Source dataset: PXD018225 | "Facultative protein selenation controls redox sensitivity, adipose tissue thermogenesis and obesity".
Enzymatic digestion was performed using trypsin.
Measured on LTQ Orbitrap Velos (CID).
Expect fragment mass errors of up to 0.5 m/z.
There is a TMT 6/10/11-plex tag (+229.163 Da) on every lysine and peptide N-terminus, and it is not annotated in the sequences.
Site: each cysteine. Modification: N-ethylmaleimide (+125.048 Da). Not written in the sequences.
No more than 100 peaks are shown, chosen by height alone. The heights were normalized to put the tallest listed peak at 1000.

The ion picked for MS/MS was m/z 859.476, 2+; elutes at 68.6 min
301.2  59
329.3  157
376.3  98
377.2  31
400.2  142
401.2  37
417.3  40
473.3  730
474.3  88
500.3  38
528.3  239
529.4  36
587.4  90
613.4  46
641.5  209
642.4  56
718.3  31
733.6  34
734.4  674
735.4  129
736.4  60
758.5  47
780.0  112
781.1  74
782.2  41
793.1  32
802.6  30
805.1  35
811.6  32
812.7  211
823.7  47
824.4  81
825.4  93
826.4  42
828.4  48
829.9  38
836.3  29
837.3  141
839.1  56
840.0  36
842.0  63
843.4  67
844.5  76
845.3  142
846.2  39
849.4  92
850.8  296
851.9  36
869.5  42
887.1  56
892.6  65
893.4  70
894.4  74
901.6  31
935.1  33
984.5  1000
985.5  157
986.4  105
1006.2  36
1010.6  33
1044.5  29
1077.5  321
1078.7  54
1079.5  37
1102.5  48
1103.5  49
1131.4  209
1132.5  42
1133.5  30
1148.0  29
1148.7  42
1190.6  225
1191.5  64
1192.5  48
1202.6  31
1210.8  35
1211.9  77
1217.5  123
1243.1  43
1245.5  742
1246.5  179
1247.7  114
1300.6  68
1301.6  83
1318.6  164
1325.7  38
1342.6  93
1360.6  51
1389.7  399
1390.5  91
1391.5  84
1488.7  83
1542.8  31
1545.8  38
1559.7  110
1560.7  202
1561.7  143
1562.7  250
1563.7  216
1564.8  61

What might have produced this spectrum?
VAQLCDFNPK
Probability: 0.99
Competing matches: none in contention

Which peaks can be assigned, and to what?
y1 (376.3); y2 (473.3); y3 (587.4); y4 (734.4); y5 (849.4); y6 (1077.5); y7 (1190.6); y8 (1318.6); y9 (1389.7); b1 (329.3); b2 (400.2); b3 (528.3); b4 (641.5); b5 (869.5); b6 (984.5); b7 (1131.4); b8 (1245.5); b9 (1342.6); y8-H2O (1300.6); y8-NH3 (1301.6); b9-NH3 (1325.7); a1 (301.2); a3 (500.3); a4 (613.4); a7 (1103.5); precursor-H2O++ (850.8); y1 13C (377.2); b2 13C (401.2); y2 13C (474.3); b3 13C (529.4); b4 13C (642.4); y4 13C (735.4); b6 13C (985.5); b7 13C (1132.5); y7 13C (1191.5); b8 13C (1246.5); y9 13C (1390.5)